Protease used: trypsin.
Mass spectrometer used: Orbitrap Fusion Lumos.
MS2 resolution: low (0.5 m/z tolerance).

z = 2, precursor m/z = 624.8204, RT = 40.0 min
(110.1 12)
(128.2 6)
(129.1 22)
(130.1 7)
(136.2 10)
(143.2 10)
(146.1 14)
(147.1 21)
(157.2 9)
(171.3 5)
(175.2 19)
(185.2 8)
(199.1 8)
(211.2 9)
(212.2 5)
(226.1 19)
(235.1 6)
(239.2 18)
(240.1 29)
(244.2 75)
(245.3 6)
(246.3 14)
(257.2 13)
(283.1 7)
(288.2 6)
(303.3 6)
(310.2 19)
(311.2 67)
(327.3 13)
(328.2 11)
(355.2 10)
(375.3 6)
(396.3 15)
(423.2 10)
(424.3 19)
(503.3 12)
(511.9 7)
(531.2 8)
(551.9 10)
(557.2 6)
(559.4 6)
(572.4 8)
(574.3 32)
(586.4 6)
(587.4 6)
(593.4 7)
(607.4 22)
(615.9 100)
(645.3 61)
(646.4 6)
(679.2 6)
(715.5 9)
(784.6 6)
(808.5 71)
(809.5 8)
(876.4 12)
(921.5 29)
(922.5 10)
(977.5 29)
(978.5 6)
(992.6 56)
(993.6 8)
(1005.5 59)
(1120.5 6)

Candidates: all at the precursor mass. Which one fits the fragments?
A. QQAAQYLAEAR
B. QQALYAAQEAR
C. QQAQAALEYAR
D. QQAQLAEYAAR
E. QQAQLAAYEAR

B, peptide QQALYAAQEAR. The matched b and y ions number 9 for A, 12 for B, 7 for C, 7 for D and 8 for E.

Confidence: 0.99
Peaks accounted for: 136.2 = immonium Y; 157.2 = y1-18; 175.2 = y1; 239.2 = b2-18; 240.1 = b2-17; 246.3 = y2; 257.2 = b2; 310.2 = b3-18; 311.2 = b3-17; 328.2 = b3; 375.3 = y3; 423.2 = b4-18; 424.3 = b4-17; 503.3 = y4; 557.2 = y5-17; 574.3 = y5; 586.4 = b5-18; 587.4 = b5-17; 615.9 = precursor-18(2+); 645.3 = y6; 646.4 = y6 iso1; 808.5 = y7; 809.5 = y7 iso1; 921.5 = y8; 922.5 = y8 iso1; 992.6 = y9; 993.6 = y9 iso1; 1120.5 = y10